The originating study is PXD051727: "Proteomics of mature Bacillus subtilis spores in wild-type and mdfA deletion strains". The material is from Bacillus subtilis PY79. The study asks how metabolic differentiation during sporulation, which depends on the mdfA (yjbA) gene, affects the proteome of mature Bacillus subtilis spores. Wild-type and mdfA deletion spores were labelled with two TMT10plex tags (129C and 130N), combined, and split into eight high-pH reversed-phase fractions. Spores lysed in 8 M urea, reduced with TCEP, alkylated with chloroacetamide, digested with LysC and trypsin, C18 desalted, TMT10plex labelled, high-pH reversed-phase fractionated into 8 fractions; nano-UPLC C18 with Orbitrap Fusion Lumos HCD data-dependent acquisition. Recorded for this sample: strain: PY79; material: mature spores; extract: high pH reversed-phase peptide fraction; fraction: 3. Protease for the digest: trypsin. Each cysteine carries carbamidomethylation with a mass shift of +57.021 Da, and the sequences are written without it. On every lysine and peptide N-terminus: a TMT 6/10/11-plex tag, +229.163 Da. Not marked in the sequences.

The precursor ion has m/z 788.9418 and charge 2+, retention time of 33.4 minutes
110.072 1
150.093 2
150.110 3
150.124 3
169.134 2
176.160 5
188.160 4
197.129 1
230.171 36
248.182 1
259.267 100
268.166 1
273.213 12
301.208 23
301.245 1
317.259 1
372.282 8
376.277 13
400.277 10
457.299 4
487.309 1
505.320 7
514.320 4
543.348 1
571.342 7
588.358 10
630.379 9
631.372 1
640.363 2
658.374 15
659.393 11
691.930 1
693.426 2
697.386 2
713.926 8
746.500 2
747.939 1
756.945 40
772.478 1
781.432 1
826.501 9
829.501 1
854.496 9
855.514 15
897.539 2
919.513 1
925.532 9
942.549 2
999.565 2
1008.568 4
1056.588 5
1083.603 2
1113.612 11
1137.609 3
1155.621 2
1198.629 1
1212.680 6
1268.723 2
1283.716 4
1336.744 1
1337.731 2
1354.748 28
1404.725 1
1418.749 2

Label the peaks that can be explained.
230.171 intact tag
268.166 int(PVA)
273.213 a(1)
301.208 b(1)
372.282 a(2)
376.277 y(1)
400.277 b(2)
457.299 b(3)
487.309 y(2)-H2O
505.320 y(2)
514.320 b(4)
543.348 a(5)
571.342 b(5)
588.358 y(3)-CH4SO
630.379 a(6)
640.363 b(6)-H2O
658.374 b(6)
659.393 y(4)-CH4SO
756.945 precursor-CH4SO++
826.501 a(8)
854.496 b(8)
855.514 y(6)-CH4SO
897.539 a(9)
919.513 y(6)
925.532 b(9)
942.549 y(7)-CH4SO
999.565 y(8)-CH4SO
1008.568 b(10)-CH4SO
1056.588 y(9)-CH4SO
1113.612 y(10)-CH4SO
1137.609 b(11)-CH4SO
1212.680 y(11)-CH4SO

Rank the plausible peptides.
#1 AVGGGSPVAM(ox)EK [high]

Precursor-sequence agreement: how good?
Using the theoretical m/z of 788.9421, one obtains an error of -0.4 ppm.

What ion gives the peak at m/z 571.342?
The m/z 571.342 peak is b(5), meaning the first 5 residues (AVGGG), charge 1+.

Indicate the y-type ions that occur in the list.
y1, y2 and y6.

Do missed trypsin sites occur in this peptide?
None were missed.